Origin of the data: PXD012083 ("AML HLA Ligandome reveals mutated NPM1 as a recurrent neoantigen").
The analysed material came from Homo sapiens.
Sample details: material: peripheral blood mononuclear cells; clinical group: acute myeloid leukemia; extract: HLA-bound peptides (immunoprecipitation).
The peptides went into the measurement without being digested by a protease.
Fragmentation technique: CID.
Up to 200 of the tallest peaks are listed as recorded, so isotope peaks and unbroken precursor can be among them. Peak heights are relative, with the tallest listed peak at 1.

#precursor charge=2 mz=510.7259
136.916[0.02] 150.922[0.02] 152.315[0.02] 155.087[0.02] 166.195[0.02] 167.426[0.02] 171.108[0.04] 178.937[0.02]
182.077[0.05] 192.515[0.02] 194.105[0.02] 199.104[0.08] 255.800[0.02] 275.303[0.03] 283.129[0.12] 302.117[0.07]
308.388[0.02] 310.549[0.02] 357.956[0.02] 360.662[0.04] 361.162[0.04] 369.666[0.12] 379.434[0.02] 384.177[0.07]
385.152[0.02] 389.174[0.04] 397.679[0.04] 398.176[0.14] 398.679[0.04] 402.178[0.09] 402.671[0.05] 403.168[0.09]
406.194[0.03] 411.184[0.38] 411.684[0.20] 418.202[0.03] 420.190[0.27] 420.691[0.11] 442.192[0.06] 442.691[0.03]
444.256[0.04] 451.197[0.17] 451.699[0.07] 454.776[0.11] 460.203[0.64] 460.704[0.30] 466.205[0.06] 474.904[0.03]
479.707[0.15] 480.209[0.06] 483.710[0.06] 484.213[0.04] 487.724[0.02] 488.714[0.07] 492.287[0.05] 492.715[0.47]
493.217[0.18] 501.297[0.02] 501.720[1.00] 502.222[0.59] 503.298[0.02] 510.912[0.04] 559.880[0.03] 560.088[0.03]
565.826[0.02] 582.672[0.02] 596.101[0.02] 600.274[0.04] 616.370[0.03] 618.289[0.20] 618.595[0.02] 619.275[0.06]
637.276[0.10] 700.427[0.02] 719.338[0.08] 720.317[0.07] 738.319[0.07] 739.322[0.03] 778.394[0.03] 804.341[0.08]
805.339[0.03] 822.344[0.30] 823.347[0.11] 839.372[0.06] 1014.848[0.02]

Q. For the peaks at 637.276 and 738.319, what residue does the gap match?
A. The residue matching the gap of 101.043 is threonine (T), residue mass 101.048.

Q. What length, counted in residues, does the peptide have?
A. It has 9 residues.

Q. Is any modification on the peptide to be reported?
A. Negative.

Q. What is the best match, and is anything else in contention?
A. TPCTPHTTY
P(correct): 0.99

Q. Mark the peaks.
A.
| m/z | ion |
|---|---|
| 283.13 | y2 |
| 384.18 | y3 |
| 618.29 | y5 |
| 719.34 | y6 |
| 822.34 | y7 |
| 460.20 | y8²⁺ |
| 302.12 | b3 |
| 403.17 | b4 |
| 637.28 | b6 |
| 738.32 | b7 |
| 369.67 | b7²⁺ |
| 839.37 | b8 |
| 420.19 | b8²⁺ |
| 600.27 | y5-H2O |
| 804.34 | y7-H2O |
| 402.67 | y7-H2O²⁺ |
| 451.20 | y8-H2O²⁺ |
| 385.15 | b4-H2O |
| 720.32 | b7-H2O |
| 360.66 | b7-H2O²⁺ |
| 411.18 | b8-H2O²⁺ |
| 501.72 | precursor-H2O²⁺ |
| 411.68 | b8-H2O²⁺ M+1 |
| 420.69 | b8²⁺ M+1 |
| 451.70 | y8-H2O²⁺ M+1 |
| 460.70 | y8²⁺ M+1 |
| 502.22 | precursor-H2O²⁺ M+1 |
| 739.32 | b7 M+1 |
| 805.34 | y7-H2O M+1 |
| 823.35 | y7 M+1 |

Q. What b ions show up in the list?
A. b3, b4, b6, b7 and b8.

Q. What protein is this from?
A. Signal-induced proliferation-associated protein 1 (SIPA1, Q96FS4), residues 465 to 473.